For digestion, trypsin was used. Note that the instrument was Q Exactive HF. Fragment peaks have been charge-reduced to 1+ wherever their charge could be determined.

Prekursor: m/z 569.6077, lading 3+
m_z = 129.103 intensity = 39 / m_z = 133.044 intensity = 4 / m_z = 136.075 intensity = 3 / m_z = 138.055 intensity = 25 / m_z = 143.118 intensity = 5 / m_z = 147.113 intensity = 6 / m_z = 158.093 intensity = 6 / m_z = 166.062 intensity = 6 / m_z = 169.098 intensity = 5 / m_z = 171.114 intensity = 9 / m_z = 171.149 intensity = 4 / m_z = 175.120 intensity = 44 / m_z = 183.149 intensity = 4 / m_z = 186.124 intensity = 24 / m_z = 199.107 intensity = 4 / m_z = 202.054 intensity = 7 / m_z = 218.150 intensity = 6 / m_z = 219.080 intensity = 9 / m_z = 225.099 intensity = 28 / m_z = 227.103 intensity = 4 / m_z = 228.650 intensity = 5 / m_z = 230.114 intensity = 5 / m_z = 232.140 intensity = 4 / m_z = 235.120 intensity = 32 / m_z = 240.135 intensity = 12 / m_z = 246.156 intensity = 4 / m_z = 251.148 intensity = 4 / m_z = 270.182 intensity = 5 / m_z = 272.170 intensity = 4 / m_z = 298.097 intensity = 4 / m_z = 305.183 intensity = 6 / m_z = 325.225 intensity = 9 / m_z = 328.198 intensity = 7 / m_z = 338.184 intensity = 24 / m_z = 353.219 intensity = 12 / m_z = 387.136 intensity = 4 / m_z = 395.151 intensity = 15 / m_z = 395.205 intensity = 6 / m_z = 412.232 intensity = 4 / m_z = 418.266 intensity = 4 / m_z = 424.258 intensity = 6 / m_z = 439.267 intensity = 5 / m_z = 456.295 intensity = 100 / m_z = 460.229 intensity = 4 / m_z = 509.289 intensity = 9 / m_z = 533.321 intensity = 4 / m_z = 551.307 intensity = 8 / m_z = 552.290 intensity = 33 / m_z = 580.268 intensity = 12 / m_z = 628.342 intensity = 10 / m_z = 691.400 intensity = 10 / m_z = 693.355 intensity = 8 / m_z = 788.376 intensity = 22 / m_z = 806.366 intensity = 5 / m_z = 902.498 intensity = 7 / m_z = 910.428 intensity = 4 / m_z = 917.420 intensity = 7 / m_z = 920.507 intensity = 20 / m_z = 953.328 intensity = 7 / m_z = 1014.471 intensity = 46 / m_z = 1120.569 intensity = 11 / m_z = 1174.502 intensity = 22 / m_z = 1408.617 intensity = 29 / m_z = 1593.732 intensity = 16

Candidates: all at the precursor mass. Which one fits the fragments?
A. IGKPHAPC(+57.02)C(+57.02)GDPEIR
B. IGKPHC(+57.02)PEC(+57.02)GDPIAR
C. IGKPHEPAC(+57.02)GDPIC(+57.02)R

B, namely IGKPHC(+57.02)PEC(+57.02)GDPIAR. How many b and y ions match? 6 for A, 15 for B and 6 for C.

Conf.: firm, 99%
Explained peaks: 456.295 (y4) | 1014.471 (y9) | 175.120 (y1) | 235.120 (internal-PH) | 1408.617 (y12) | 186.124 (internal-GK) | 788.376 (y7) | 1174.502 (y10) | 1593.732 (y14) | 395.151 (internal-PHC(+57.02)) | 628.342 (y6) | 171.114 (b2) | 693.355 (b6) | 917.420 (y8) | 158.093 (y1-NH3) | 143.118 (a2) | 228.650 (y4++) | 439.267 (y4-NH3) | 227.103 (internal-PE) | 533.321 (b5) | 387.136 (internal-C(+57.02)PE) | 133.044 (imm(C(cam))) | 460.229 (b8++) | 298.097 (internal-HC(+57.02)) | 246.156 (y2) | 199.107 (internal-PE-CO)